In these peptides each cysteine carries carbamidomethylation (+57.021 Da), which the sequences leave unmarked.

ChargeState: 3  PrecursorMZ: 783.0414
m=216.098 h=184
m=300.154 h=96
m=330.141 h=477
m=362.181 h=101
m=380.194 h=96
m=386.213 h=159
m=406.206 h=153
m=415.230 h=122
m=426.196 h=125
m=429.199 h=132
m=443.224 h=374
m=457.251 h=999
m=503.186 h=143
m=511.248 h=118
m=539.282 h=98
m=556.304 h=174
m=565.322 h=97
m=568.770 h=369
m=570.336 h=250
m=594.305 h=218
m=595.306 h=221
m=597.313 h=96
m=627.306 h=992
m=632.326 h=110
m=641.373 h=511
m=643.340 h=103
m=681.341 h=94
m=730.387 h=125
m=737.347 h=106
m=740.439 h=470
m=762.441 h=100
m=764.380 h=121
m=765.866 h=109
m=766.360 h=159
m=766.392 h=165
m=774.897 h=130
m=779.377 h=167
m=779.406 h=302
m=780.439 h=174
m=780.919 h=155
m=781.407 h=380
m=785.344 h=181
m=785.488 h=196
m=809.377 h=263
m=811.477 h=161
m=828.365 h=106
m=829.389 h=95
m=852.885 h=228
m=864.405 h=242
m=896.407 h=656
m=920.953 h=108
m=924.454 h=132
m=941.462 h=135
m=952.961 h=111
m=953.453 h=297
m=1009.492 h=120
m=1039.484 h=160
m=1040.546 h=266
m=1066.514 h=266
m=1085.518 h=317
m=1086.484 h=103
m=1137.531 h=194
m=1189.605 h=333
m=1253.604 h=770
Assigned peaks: 386.213 -> y4, 457.251 -> y5, 594.305 -> y6, 681.341 -> y7, 941.462 -> y9, 1085.518 -> y11, 1253.604 -> y13, 627.306 -> y13²⁺, 737.347 -> y15²⁺, 765.866 -> y16²⁺, 809.377 -> y17²⁺, 852.885 -> y18²⁺, 896.407 -> y19²⁺, 952.961 -> y20²⁺, 1009.492 -> y21²⁺, 1066.514 -> y22²⁺, 216.098 -> b2, 330.141 -> b3, 443.224 -> b4, 556.304 -> b5, 643.340 -> b6, 764.380 -> y8-CH4SO, 1189.605 -> y13-CH4SO, 595.306 -> y13-CH4SO²⁺, 864.405 -> y19-CH4SO²⁺, 920.953 -> y20-CH4SO²⁺, 426.196 -> b4-NH3, 539.282 -> b5-NH3, 415.230 -> a4
Putative IDs:
- SQNLLSSSGGYPAGSLM(ox)SHAGGPR - high
Chemical formula: C97H155N31O35S | Monoisotopic mass: 2346.1023 Da | Measured neutral mass: 2346.102 Da | Order taken from the database: S1-Q2, G10-Y11, P12-A13, G14-S15, L16-M17, G21-R24
Probably mixed in: GGSTGYDNAVALPAGGR (2+), giving 570.336 -> y6, 641.373 -> y7, 740.439 -> y8, 811.477 -> y9, 1040.546 -> y11

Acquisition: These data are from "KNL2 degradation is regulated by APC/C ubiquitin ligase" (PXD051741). Source organism: Arabidopsis thaliana. Sample conditions: extract: IgG bead affinity purification, in-gel tryptic digest. Proteolytic enzyme: trypsin. Note that the instrument was maXis.